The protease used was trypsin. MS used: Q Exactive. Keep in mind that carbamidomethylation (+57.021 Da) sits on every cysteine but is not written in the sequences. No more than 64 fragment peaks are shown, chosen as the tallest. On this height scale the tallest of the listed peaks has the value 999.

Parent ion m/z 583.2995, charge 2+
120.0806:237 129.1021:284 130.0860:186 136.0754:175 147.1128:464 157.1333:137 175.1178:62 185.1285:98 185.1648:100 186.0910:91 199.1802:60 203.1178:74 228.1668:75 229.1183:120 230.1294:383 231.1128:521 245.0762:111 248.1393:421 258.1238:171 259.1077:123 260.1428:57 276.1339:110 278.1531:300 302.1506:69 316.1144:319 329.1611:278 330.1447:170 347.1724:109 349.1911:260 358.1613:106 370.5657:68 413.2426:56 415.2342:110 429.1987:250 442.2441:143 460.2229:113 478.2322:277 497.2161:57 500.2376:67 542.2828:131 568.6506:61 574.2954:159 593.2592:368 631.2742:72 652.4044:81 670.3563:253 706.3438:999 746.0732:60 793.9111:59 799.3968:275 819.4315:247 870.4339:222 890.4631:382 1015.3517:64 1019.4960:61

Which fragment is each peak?
y1: 147.1128
y2: 278.1531
y3: 349.1911
y4: 478.2322
y5: 593.2592
y6: 706.3438
y7: 819.4315
y8: 890.4631
b2: 276.1339
b3: 347.1724
b9: 1019.4960
y1-H2O: 129.1021
y1-NH3: 130.0860
y2-H2O: 260.1428
y4-H2O: 460.2229
b2-H2O: 258.1238
b2-NH3: 259.1077
b3-H2O: 329.1611
b3-NH3: 330.1447
b4-H2O: 442.2441
b6-H2O: 670.3563
b7-H2O: 799.3968
b8-H2O: 870.4339
a2: 248.1393
precursor-H2O 2+: 574.2954
internal AI-CO: 157.1333
internal AI: 185.1285
internal LD: 229.1183
internal DE: 245.0762
internal DEA: 316.1144
internal LDE: 358.1613
internal AILD: 413.2426
internal LDEA: 429.1987
immonium F: 120.0806

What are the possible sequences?
QFAILDEAMK
Posterior probability: 0.99

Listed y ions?
y1, y2, y3, y4, y5, y6, y7 and y8.

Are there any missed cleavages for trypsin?
Count: 0.

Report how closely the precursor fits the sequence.
Taking 583.2997 as the calculated m/z, the error equals -0.4 ppm.